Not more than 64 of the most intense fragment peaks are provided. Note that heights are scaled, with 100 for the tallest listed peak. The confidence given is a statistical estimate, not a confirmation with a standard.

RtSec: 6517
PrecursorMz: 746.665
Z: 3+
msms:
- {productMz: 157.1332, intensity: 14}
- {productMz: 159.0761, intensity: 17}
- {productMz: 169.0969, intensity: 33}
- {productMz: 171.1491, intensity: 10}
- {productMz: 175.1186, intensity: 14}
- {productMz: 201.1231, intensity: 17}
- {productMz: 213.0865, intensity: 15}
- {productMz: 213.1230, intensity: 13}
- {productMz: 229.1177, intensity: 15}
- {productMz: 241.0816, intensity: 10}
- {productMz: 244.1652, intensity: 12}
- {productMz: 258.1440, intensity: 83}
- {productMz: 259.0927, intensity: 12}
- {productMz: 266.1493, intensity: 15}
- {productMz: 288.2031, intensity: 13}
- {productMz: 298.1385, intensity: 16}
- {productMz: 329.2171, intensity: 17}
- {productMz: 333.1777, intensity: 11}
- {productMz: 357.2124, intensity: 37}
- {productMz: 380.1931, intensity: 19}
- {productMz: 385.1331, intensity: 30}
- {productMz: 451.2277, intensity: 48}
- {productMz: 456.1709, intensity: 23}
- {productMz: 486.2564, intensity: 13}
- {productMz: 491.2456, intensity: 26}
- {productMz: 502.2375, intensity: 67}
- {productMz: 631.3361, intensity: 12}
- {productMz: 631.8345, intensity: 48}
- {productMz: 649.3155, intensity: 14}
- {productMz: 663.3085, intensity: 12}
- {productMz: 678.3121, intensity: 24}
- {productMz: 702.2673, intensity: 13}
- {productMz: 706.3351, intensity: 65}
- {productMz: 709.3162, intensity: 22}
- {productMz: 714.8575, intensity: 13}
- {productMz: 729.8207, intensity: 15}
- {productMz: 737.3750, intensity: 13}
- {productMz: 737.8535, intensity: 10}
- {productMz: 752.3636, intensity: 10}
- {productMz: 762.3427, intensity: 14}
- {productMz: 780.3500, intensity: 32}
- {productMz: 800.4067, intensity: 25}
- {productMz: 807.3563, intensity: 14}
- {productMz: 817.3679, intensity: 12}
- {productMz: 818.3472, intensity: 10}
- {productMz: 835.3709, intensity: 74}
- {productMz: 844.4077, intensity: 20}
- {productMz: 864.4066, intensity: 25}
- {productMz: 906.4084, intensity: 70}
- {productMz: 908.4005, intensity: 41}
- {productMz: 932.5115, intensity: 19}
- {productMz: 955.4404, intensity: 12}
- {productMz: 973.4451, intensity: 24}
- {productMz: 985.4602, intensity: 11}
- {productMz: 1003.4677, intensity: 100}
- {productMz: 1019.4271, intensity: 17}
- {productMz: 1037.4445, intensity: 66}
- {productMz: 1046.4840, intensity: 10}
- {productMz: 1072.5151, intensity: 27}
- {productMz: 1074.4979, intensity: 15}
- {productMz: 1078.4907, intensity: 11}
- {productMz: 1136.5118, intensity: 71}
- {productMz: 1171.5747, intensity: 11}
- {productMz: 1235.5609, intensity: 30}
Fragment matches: 169.0969 internal-AP | 213.0865 internal-PD | 241.0816 b2-H2O | 258.1440 y2-H2O | 259.0927 b2 | 266.1493 internal-APP | 298.1385 internal-EAP | 333.1777 y3 | 380.1931 internal-PPAN | 385.1331 internal-PDGD | 451.2277 internal-PPANA | 456.1709 internal-PDGDA | 491.2456 y5 | 502.2375 y11++ | 649.3155 y7 | 706.3351 y8 | 709.3162 b7 | 729.8207 y16++ | 762.3427 b8-H2O | 780.3500 b8 | 817.3679 y9-H2O | 818.3472 y9-NH3 | 835.3709 y9 | 906.4084 y10 | 985.4602 y11-H2O | 1003.4677 y11 | 1074.4979 y12
Best hit: EEAPPANAPDGDAPAEGSASAGEK (fairly high)
PTMs: none
Formula: C91H140N26O40
Calculated monoisotopic mass: 2236.9720 Da
Bond coverage: 11 of 23
Protein: Heterochromatin protein 1-binding protein 3 (hp1bp3, A0A8M1NV21)
Organism: Danio rerio
Neutral mass: 2236.973 Da
Probably co-isolated: TGVVVETEGEM(ox)TPK [z=2] - 159.0761 b2 | 244.1652 y2 | 357.2124 b4 | 678.3121 y6 | 807.3563 y7 | 908.4005 y8 | 1037.4445 y9 | 1136.5118 y10

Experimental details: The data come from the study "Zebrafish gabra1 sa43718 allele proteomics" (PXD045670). The sample was sourced from Danio rerio. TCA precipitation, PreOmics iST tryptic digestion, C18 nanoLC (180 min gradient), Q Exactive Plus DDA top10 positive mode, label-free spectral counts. The proteins underwent trypsin digestion.